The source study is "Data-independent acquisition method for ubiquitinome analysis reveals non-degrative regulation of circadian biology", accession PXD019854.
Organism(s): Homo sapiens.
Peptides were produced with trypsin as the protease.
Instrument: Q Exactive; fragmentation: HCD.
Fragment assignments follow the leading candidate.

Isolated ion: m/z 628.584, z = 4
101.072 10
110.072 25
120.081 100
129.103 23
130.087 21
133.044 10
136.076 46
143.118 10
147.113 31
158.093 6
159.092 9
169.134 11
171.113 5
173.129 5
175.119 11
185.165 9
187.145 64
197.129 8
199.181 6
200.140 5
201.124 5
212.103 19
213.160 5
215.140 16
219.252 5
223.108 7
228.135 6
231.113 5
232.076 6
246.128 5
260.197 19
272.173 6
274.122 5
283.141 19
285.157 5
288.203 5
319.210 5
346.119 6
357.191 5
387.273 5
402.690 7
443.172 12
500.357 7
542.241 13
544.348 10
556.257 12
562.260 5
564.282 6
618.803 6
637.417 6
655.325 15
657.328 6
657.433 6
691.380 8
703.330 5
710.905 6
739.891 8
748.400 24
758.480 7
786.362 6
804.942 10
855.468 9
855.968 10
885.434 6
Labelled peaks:
120.08: imm. F
187.15: y3^2+
147.11: y1
110.07: imm. H
748.40: y12^2+
129.10: y1-18
130.09: y1-17
260.20: y2
283.14: internal PNA
212.10: internal PN
215.14: internal TI
655.33: b6
542.24: b5
443.17: internal PNAC(cam)
556.26: internal PNAC(cam)L
169.13: a2
804.94: y13^2+
133.04: imm. C(cam)
143.12: internal LG-28
855.97: y14^2+ isotope
544.35: y5
855.47: y14^2+
197.13: b2
739.89: y12-17^2+
691.38: y11^2+
758.48: y7
228.14: internal IN
657.43: y6
232.08: internal AC(cam)
885.43: b8-18
346.12: internal NAC(cam)
246.13: internal C(cam)L-28
171.11: internal LG
200.14: internal IN-28
703.33: internal PNAC(cam)LF
357.19: internal NK(gg)
274.12: internal C(cam)L
285.16: internal LGN
Interpretation: VPNAC(cam)LFTINK(gg)EDHTLGNIIK
Confidence in the match: confident
Modifications: carbamidomethylation on C5 and a diglycine remnant of ubiquitin on K11 | Explained intensity: 74% | Bond coverage: 13 of 20 | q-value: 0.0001 | Order taken from the database: V1-P2, N3-C5, K11-H14, G17-N18